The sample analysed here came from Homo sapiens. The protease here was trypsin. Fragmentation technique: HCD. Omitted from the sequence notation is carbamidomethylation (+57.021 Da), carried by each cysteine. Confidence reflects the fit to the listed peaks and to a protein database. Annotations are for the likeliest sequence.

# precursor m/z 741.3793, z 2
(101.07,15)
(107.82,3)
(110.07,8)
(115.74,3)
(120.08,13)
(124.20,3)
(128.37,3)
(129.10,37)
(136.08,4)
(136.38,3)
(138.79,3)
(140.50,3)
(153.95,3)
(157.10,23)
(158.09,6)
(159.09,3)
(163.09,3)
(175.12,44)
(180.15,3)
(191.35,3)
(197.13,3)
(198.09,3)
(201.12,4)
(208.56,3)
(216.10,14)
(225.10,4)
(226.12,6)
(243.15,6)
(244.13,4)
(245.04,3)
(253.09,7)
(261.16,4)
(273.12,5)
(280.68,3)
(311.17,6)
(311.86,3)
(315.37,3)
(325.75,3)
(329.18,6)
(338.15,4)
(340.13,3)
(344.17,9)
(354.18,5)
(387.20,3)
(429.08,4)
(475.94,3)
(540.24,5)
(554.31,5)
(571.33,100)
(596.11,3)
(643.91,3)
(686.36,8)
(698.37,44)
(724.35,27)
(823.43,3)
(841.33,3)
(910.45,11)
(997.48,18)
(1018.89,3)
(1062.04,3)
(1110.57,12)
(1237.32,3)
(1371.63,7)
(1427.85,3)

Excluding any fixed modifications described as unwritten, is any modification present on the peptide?
Yes, namely carbamylation on the N-terminus.

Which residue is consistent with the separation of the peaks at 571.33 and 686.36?
That is a gap of 115.03, so it matches aspartate (D) (residue mass 115.03).

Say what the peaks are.
y1 (175.12); y4 (571.33); y5 (686.36); y7 (910.45); y8 (997.48); y9 (1110.57); b1 (157.10); b2 (244.13); y1-NH3 (158.09); y2-NH3 (344.17); y4-NH3 (554.31); b2-H2O (226.12); b3-H2O (354.18); a1 (129.10); internal SQ-H2O (198.09); internal LS (201.12); internal SQ (216.10); internal SH (225.10); internal HD (253.09); internal SQL-H2O (311.17); internal SQL (329.18); internal SHD (340.13); imm Q (101.07); imm H (110.07); imm W (159.09)

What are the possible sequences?
[+43.0058]-LSQLSSHDPLWR
ID confidence: 0.99
Also possible: none found

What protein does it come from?
F-box only protein 3 (FBXO3, Q9UK99), residues 43 to 54.

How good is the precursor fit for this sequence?
The error is +1.2 ppm relative to the theoretical m/z of 741.3784.

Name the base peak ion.
Assignment for m/z 571.33: y4, i.e. the last 4 residues (PLWR), charge 1+.